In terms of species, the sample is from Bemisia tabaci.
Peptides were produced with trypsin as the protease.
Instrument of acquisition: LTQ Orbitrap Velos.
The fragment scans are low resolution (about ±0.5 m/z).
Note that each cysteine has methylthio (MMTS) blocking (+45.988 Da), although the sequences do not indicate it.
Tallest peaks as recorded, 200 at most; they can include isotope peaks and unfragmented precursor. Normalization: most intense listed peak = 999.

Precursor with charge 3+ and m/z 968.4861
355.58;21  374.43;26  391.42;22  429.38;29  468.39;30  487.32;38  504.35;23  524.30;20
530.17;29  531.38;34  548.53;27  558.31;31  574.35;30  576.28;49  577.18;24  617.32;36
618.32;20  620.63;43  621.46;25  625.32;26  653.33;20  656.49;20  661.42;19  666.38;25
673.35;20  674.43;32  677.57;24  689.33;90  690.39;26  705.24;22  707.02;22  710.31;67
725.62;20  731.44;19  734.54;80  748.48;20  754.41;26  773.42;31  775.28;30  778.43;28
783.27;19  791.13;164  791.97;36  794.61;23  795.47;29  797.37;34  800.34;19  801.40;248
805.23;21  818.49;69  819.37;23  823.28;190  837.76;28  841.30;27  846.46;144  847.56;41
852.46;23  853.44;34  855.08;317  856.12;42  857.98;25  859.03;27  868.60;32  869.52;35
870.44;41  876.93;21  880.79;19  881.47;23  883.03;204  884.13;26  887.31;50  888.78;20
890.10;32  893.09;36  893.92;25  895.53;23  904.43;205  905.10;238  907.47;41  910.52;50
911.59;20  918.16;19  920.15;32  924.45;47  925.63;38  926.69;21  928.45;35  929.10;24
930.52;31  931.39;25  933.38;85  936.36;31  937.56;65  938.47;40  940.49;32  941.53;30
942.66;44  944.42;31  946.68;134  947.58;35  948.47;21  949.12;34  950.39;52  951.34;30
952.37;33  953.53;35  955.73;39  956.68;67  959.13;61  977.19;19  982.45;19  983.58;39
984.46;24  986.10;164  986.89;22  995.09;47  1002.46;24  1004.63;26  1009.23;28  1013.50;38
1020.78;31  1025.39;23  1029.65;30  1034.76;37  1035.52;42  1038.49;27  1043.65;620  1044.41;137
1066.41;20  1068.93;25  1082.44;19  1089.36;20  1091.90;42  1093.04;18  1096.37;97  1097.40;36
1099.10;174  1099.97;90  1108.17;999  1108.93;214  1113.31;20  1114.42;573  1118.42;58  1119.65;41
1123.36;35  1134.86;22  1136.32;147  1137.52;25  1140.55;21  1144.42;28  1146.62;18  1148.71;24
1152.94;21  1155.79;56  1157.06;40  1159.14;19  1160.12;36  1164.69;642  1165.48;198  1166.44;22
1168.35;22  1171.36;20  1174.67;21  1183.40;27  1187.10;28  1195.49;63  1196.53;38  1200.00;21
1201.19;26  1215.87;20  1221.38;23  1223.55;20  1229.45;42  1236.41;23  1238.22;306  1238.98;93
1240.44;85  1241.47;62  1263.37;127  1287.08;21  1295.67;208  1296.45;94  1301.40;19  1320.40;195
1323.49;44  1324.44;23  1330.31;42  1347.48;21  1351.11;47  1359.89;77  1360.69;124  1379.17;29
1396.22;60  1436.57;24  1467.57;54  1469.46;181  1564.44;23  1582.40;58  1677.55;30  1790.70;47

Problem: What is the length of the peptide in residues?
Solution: A total of 26 residues.

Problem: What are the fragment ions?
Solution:
- 625.32: y5
- 797.37: y7
- 910.52: y8
- 1240.44: y12
- 791.13: y15++
- 855.08: y16++
- 986.10: y18++
- 1043.65: y19++
- 1108.17: y20++
- 1164.69: y21++
- 1238.22: y22++
- 576.28: b5
- 689.33: b6
- 818.49: b7
- 933.38: b8
- 1195.49: b10
- 1099.10: y20-H2O++
- 823.28: b14-H2O++
- 904.43: b16++ or y17++
- 1096.37: b9 or y10
- 1295.67: y23++ or a11
- 577.18: b5 iso1
- 690.39: b6 iso1
- 819.37: b7 iso1
- 911.59: y8 iso1
- 1196.53: b10 iso1
- 1241.47: y12 iso1

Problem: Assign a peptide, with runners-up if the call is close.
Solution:
#1 LAEDFLEDYVQINIGSADLTANHNIK, probability 0.99

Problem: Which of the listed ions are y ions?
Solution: y5, y7, y8, y12, y15, y16, y18, y19, y20, y21 and y22.

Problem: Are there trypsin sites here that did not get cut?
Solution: No site was missed.

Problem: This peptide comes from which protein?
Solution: RNA helicase (BEMITA_LOCUS7577, A0A9P0CBT6), residues 297 to 322.

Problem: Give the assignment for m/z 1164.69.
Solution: Ion y21++ is the peak at m/z 1164.69: the last 21 residues (LEDYVQINIGSADLTANHNIK), charge 2+.